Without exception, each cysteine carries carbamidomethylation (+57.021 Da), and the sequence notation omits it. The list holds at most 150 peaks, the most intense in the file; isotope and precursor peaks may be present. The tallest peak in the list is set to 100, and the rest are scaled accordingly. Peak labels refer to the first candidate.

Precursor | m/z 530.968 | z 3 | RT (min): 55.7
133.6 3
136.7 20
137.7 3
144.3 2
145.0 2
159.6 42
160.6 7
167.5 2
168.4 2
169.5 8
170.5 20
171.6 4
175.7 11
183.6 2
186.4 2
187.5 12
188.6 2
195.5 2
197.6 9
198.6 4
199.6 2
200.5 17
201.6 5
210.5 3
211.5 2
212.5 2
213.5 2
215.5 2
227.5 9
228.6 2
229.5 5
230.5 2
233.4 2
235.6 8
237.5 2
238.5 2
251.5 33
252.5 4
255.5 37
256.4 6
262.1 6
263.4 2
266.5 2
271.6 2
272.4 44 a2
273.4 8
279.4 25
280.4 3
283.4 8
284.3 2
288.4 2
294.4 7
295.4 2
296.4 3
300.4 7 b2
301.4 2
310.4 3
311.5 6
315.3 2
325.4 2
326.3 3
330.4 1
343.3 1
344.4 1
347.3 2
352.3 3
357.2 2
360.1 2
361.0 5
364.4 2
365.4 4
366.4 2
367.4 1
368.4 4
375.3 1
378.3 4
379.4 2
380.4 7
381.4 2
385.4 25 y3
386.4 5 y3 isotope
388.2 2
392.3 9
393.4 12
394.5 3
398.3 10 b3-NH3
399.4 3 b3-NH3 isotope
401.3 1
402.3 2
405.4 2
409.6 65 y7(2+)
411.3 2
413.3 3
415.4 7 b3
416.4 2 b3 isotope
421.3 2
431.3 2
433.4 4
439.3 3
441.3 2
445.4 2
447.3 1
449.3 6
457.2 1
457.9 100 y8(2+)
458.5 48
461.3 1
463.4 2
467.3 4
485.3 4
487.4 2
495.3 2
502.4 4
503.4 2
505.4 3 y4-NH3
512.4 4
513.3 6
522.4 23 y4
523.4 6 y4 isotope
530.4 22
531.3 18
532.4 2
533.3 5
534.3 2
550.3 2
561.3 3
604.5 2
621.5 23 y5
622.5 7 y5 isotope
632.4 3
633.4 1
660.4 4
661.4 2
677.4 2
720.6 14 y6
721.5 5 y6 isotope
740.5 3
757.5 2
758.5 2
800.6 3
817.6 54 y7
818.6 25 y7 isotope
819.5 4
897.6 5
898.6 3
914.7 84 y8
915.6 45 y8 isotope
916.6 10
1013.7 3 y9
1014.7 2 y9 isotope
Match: WLDYVPPVVHPLR
ID confidence: 99%
Modified residues: none; Chemical formula: C78H115N19O17; Calculated mass: 1589.8718 Da; Backbone bonds with an ion: 9 of 12; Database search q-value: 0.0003; Source protein: Acetyl-CoA carboxylase, putative (Tb08.10K10.720, Q57YR7); Species: Trypanosoma brucei; Residues whose order the peaks leave open: W1-L2, P11-R13

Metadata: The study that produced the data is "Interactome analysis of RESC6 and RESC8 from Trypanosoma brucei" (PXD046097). The sample originates from Trypanosoma brucei. Digestion was done with trypsin. Fragmentation by HCD; spectra measured on Orbitrap Fusion Lumos. Expect fragment mass errors of up to 0.5 m/z.